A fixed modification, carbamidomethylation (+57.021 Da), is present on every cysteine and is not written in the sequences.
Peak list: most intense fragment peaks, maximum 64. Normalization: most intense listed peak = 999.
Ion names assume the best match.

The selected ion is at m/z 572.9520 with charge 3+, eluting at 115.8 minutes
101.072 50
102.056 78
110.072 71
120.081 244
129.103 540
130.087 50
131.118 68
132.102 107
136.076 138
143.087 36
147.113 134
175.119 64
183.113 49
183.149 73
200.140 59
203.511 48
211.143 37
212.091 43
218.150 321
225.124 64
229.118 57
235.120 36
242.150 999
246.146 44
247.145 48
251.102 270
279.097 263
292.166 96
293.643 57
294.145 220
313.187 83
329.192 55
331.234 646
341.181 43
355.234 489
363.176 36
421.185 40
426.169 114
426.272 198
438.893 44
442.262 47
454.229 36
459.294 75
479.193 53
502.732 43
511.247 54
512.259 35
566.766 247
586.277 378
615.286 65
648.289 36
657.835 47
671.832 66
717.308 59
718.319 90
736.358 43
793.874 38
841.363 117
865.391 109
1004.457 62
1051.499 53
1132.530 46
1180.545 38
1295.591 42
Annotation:
ion	m/z
y1+ +L	132.102
y2+ +N	246.146
b2+ +KY	292.166
b7+	1004.457
b7++	502.732
b8+ +Q	1132.530
b8++	566.766
b9++ +P	615.286
b10++ +I	671.832
b11++ +E	736.358
y2-NH3+	229.118
imm Q	101.072
imm E	102.056
imm H	110.072
imm Y	136.076
Peptide call: KYPYW(+31.99)PHQPIENL
Conf.: very low

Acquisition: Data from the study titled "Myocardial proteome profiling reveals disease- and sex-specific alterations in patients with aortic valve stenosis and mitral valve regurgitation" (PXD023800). The sample was obtained from Homo sapiens. Sample details: run type: pooled QC; method: Q Exactive HF-X, label-free data-dependent acquisition, unfractionated. Proteolysis was carried out with trypsin. Fragmentation: HCD.